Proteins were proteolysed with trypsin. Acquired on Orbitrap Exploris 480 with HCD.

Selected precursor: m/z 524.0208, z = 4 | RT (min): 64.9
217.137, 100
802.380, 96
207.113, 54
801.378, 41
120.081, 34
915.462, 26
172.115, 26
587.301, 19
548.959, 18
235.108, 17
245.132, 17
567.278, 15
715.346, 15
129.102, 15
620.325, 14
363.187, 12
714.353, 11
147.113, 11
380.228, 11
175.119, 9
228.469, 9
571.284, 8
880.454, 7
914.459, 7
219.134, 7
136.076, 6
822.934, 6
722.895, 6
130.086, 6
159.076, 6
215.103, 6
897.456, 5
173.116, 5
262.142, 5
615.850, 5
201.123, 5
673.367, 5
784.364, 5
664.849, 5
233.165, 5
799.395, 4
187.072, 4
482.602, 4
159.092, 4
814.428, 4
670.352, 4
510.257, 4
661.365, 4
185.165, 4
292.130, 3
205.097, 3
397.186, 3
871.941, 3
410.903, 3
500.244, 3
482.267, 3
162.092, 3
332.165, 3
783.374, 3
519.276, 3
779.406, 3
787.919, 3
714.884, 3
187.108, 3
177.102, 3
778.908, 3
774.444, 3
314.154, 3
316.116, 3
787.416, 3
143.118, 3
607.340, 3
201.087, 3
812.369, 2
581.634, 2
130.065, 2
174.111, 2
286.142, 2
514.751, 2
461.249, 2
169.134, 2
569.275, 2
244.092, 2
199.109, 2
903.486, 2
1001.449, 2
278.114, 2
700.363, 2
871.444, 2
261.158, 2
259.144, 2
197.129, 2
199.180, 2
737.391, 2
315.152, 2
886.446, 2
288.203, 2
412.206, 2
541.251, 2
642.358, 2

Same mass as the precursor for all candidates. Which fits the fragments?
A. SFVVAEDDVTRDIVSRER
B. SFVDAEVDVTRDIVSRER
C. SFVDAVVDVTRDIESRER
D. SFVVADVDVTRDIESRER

B, namely SFVDAEVDVTRDIVSRER. Matched b and y ions: 9 for A, 14 for B, 8 for C and 5 for D.

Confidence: secure
Assignments:
207.113 → a2
120.081 → immonium F
587.301 → y15+++
548.959 → y14+++
235.108 → b2
715.346 → b13-H2O++
620.325 → y16+++
380.228 → y6++
175.119 → y1
880.454 → y15++
822.934 → y14++
722.895 → y12++
615.850 → y10++
673.367 → y11++
664.849 → y11-NH3++
482.602 → y12+++ isotope
814.428 → y14-NH3++
871.941 → y15-NH3++
410.903 → y10+++
482.267 → y12+++
779.406 → y13-NH3++ isotope
787.919 → y13++ isotope
778.908 → y13-NH3++
316.116 → int. DAE
787.416 → y13++
607.340 → y10-NH3++
286.142 → int. VDA
871.444 → y15-H2O++
886.446 → b16-H2O++
Probable second peptide in the scan: RDEVAVELSLWQK, charge 3, m/z 524.95; its peaks: y1 147.113, y3 461.249, b4 500.244, b5 571.284, y5 661.365, b6 670.352, b7 799.395